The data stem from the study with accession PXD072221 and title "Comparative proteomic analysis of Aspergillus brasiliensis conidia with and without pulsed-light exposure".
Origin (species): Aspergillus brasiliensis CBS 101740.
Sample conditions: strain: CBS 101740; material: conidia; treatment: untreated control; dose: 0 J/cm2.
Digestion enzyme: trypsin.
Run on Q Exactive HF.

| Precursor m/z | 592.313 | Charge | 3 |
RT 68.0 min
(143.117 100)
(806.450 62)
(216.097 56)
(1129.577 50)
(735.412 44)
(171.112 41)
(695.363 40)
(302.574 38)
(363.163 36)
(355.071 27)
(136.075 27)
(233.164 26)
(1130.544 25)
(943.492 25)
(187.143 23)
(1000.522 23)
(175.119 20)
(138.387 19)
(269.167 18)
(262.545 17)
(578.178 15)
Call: GISQFIEGHAAAFASIR [firm, 99%]
Elemental formula: C80H123N23O23; Bonds covered: 7 of 16; Source protein: Clathrin heavy chain (ASPBRDRAFT_75887, A0A1L9UI58); Location: 193-209
What each peak is: y1+ +R 175.119 | y7+ 735.412 | y8+ +A 806.450 | y10+ +GH 1000.522 | y11+ +E 1129.577 | y13++ +FI 695.363 | b2+ +GI 171.112 | a2+ 143.117 | int SQ 216.097 | int SQF 363.163